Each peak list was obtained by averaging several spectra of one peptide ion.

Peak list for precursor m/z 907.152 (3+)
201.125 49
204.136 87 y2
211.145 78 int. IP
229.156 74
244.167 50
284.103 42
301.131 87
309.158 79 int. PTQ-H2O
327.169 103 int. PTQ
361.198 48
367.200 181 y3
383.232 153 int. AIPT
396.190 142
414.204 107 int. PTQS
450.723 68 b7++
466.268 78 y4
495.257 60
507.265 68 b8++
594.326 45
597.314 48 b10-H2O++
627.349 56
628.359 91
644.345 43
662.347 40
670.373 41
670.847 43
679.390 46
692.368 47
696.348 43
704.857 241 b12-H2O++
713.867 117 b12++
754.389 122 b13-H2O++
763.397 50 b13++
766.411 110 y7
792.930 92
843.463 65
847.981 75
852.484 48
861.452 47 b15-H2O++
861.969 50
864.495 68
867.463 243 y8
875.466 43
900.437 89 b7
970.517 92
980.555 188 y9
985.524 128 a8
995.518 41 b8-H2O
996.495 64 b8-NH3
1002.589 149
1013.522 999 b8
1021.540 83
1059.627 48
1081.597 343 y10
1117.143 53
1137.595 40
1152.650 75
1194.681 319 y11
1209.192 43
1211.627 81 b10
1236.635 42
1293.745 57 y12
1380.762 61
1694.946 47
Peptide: LHT[Carbamyl]YRDAIPTQSVLTITSNVVYGK
Conf.: confident
Modifications: carbamylation on T3; Molecular formula: C121H195N33O38; Calculated monoisotopic mass: 2718.4341 Da; Bond coverage: 12 of 23; From protein: Formate acetyltransferase 1 (pflB, P09373); Residues: 592-615; Residues whose order the peaks leave open: L1-A7, P9-T10, Q11-S12, S18-V20, G23-K24

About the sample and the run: Derived from Escherichia coli. Acquired with HCD fragmentation.